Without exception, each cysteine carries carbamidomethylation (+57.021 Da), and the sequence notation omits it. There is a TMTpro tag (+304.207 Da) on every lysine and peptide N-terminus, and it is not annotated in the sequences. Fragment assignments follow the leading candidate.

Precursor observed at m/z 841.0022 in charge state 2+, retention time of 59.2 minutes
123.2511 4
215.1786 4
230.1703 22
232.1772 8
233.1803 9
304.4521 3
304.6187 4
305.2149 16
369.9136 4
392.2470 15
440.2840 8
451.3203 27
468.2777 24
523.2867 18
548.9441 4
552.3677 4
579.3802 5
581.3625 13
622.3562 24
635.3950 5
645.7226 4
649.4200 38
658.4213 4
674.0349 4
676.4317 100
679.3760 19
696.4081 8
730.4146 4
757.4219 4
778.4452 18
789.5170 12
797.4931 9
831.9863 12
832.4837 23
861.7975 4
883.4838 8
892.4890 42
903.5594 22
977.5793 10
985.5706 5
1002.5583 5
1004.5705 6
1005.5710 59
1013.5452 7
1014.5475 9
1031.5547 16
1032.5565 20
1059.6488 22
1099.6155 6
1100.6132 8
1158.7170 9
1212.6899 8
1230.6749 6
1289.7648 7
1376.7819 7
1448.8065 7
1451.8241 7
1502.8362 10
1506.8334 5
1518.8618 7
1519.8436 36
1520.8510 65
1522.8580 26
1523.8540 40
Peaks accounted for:
- 451.3203: y_1
- 579.3802: y_2
- 676.4317: y_3
- 789.5170: y_4
- 903.5594: y_5
- 1059.6488: y_7
- 1158.7170: y_8
- 1289.7648: y_9
- 392.2470: b_1
- 523.2867: b_2
- 622.3562: b_3
- 679.3760: b_4
- 778.4452: b_5
- 892.4890: b_6
- 1005.5710: b_7
- 1230.6749: b_9
- 658.4213: y_3-H2O
- 977.5793: a_7
- 832.4837: prec-NH3^2+
- 305.2149: intact tag
Proposed sequence: SMVGVNLPQK
Est. probability: 99%
Competing matches: none found
Formula: C62[13C]14H131N15[15N]4O20S
Mass error: +0.5 ppm
Backbone bonds with an ion: 9 of 9
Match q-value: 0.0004
Protein match: Phosphoglycerate kinase 1 (Pgk1, P09411)
Measured neutral mass: 1679.990 Da
Order not fixed by the main ion series: none

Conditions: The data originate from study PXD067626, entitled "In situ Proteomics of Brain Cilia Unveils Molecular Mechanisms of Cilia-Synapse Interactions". Sample organism: Mus musculus. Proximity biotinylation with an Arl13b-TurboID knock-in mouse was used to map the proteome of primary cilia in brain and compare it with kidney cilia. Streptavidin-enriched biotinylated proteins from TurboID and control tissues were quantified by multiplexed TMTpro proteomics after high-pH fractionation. Conditions of this sample: extract: streptavidin-enriched biotinylated proteins; fraction: fraction 10. Cleaved with trypsin. Fragmented using HCD.